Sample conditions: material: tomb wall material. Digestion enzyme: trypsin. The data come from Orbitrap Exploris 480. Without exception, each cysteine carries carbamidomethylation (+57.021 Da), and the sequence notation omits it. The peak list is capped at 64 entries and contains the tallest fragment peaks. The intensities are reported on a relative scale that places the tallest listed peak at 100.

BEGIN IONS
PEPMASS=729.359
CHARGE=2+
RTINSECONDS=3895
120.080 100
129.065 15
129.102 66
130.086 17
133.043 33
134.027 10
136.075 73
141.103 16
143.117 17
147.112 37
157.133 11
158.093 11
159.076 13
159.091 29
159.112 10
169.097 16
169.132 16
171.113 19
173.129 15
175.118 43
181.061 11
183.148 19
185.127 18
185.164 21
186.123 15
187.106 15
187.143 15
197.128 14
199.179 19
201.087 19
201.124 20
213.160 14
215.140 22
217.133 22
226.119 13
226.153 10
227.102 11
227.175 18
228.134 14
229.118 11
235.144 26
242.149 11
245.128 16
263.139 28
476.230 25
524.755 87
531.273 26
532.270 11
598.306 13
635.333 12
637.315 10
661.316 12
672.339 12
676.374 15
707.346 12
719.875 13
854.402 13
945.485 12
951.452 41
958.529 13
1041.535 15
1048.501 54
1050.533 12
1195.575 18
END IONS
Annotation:
mz,ion
120.080,imm F
524.755,y10 2+
136.075,imm Y
1048.501,y10
175.118,y1
951.452,y9
263.139,b2
235.144,a2
476.230,y9 2+
1195.575,y11
245.128,b2-H2O
854.402,y8
158.093,y1-NH3
Putative IDs:
- YVFPPFSTGETGR [0.99]
Molecular formula: C68H96N16O20 | Matched intensity: 38% | Cleavages seen: 5 of 12 | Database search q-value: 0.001